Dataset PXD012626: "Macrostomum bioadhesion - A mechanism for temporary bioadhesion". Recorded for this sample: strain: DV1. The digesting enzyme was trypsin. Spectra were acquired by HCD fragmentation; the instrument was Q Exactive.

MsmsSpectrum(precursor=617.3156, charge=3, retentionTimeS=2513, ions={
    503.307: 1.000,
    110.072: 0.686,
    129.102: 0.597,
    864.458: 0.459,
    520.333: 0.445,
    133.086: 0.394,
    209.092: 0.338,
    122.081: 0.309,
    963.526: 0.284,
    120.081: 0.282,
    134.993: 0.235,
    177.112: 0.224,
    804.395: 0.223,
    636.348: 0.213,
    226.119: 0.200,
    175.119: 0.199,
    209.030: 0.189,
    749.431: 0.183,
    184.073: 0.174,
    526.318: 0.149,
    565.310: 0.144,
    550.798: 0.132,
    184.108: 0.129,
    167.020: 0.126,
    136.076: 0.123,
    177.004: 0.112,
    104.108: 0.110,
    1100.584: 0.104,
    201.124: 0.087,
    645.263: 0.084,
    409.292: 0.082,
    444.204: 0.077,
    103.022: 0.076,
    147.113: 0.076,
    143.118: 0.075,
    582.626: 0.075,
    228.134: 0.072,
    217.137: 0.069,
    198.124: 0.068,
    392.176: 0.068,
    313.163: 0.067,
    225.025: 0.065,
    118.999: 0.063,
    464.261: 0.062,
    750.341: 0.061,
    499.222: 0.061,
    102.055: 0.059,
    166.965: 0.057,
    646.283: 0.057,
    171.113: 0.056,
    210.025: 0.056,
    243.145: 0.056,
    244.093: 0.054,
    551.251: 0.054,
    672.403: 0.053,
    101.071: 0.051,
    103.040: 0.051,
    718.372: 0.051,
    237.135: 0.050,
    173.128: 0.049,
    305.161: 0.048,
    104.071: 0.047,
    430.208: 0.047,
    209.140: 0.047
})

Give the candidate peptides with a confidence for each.
NKGDSTFHVDLATAAFR, 0.90

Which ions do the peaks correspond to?
Imm-H (110.07) | Imm-F (120.08) | y1 (175.12) | b2-17 (226.12) | b2 (243.15) | y2-17 (305.16) | b8^2+ (444.20) | y4 (464.26) | y10^2+ (550.80) | b10^2+ (551.25) | y5 (565.31) | y6 (636.35) | y13^2+ (718.37) | y7 (749.43) | b7 (750.34) | y15^2+ (804.40) | y8 (864.46) | y9 (963.53) | y10 (1100.58)

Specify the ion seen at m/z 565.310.
At m/z 565.310: y5, corresponding to the last 5 residues (TAAFR), charge 1+.